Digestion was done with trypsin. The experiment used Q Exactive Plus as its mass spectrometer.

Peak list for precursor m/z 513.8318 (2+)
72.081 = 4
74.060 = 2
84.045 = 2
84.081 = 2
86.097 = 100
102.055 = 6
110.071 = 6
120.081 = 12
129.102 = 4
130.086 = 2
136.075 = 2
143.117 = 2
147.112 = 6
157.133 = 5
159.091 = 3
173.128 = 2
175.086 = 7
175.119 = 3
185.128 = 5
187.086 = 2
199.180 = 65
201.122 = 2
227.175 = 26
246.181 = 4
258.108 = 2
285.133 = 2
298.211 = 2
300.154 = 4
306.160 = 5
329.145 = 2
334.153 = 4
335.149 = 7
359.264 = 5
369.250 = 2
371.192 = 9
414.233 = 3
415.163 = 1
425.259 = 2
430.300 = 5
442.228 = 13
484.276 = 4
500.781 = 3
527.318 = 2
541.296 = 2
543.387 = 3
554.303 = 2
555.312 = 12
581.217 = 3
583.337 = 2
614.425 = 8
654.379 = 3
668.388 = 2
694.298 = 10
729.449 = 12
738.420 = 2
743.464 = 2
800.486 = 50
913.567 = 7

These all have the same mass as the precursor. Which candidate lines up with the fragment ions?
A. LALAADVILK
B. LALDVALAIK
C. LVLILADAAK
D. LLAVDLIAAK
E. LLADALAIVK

(E)

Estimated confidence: 99%
Matched peaks: 147.11 = y1 | 246.18 = y2 | 359.26 = y3 | 430.30 = y4 | 543.39 = y5 | 614.43 = y6 | 729.45 = y7 | 800.49 = y8 | 913.57 = y9 | 227.18 = b2 | 298.21 = b3 | 484.28 = b5 | 129.10 = y1-H2O | 130.09 = y1-NH3 | 199.18 = a2 | 157.13 = internal LA-CO | 185.13 = internal LA | 258.11 = internal ADA | 300.15 = internal LAD | 369.25 = internal ALAI | 371.19 = internal LADA | 72.08 = V immonium | 84.08 = K-NH3 immonium | 86.10 = L/I immonium